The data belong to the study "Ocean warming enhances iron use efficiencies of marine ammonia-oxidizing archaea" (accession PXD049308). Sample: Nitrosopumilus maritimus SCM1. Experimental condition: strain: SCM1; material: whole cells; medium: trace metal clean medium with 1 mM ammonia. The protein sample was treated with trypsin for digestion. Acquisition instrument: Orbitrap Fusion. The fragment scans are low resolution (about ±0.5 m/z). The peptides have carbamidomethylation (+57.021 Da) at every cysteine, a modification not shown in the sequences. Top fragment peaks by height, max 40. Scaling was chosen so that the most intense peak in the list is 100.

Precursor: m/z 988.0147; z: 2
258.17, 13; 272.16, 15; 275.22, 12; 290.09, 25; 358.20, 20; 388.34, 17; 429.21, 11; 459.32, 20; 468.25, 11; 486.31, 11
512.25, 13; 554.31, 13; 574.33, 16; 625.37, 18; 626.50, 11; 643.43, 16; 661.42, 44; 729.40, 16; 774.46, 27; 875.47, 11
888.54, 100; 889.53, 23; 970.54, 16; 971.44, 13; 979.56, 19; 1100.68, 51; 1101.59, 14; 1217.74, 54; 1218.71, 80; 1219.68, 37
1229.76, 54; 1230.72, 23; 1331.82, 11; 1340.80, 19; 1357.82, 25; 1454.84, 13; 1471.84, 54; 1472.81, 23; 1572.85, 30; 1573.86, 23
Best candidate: MGTLTNQELVNLSDALQK
Match confidence: 99%
PTMs: none | Molecular formula: C83H143N23O30S | Theoretical neutral mass: 1974.0092 Da | Share of listed intensity explained: 70% | Backbone bonds with an ion: 13 of 17 | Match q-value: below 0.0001 | Species: Nitrosopumilus maritimus
Peak identities: {"y_2": 275.22, "y_3": 388.34, "y_4": 459.32, "y_5": 574.33, "y_6": 661.42, "y_7": 774.46, "y_8": 888.54, "y_10": 1100.68, "y_11": 1229.76, "y_12": 1357.82, "y_13": 1471.84, "y_14": 1572.85, "b_3": 290.09, "b_8": 875.47, "y_2-NH3": 258.17, "y_6-H2O": 643.43, "y_12-NH3": 1340.80, "y_13-NH3": 1454.84, "b_3-H2O": 272.16, "b_5-H2O": 486.31, "b_7-NH3": 729.40, "b_9-H2O or y_9-NH3": 970.54, "y_8 M+1": 889.53, "y_10 M+1": 1101.59, "y_11 M+1": 1230.72, "y_13 M+1": 1472.81, "y_14 M+1": 1573.86}